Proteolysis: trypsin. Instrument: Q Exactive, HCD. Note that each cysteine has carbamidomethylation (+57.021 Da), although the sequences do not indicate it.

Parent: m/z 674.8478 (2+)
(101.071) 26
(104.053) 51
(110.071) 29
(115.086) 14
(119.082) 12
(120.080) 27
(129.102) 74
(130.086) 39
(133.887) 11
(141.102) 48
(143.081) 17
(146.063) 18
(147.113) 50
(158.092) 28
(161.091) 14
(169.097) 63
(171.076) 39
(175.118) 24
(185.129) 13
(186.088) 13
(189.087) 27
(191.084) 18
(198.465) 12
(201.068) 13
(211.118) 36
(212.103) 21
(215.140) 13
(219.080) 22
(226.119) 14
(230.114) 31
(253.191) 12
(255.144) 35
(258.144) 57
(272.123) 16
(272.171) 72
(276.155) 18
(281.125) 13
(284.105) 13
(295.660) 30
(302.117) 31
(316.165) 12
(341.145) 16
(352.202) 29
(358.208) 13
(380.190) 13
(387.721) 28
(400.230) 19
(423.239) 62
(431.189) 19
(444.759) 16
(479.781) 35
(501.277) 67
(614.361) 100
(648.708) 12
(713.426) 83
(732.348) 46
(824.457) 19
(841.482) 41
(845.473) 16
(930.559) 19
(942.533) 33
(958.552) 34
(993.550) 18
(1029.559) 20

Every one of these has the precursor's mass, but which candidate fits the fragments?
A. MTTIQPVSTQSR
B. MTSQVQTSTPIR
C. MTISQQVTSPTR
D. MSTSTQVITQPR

Result: D, MSTSTQVITQPR. The number of matched b and y ions is 1 for A, 2 for B, 1 for C and 10 for D.

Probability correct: 99%
Peak identities: [(101.07, "immonium Q"), (104.05, "immonium M"), (158.09, "y_1-NH3"), (175.12, "y_1"), (191.08, "a_2"), (201.07, "b_2-H2O"), (219.08, "b_2"), (255.14, "y_2-NH3"), (272.17, "y_2"), (302.12, "b_3-H2O"), (400.23, "y_3"), (501.28, "y_4"), (614.36, "y_5"), (713.43, "y_6"), (824.46, "y_7-NH3"), (841.48, "y_7"), (942.53, "y_8"), (1029.56, "y_9")]